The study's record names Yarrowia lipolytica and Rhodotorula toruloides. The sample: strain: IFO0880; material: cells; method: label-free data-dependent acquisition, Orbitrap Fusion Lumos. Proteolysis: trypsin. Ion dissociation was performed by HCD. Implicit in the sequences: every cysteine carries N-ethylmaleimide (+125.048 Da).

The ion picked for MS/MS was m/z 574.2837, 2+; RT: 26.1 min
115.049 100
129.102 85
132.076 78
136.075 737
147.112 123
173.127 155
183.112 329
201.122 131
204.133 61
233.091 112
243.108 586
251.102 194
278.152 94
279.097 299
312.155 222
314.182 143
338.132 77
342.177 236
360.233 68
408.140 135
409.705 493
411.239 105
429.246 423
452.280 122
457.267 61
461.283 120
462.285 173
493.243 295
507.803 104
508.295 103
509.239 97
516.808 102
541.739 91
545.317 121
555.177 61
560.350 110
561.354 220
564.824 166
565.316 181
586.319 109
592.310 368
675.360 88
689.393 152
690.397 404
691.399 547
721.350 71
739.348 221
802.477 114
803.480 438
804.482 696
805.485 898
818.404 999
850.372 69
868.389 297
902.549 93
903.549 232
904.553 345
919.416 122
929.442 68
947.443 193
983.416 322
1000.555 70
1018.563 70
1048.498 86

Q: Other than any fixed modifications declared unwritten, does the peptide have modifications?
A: No, none to report.

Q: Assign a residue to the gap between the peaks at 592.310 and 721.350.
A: Measured gap 129.040 versus residue mass 129.043: a match to glutamate (E).

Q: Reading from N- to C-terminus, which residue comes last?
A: Lysine, i.e. K.

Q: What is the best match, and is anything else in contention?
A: VTEPEYPQGK
Confidence: 99%

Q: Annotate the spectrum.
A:
  147.112 y_1
  204.133 y_2
  429.246 y_4
  592.310 y_5
  721.350 y_6
  818.404 y_7
  409.705 y_7^2
  947.443 y_8
  1048.498 y_9
  201.122 b_2
  129.102 y_1-18
  314.182 y_3-18
  929.442 y_8-18
  183.112 b_2-18
  312.155 b_3-18
  173.127 a_2
  136.075 Imm-Y

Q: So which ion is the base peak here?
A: m/z 818.404 corresponds to y_7, i.e. the last 7 residues (PEYPQGK), charge 1+.

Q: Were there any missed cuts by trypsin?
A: There are none.

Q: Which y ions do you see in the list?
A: y1, y2, y4, y5, y6, y7, y8 and y9.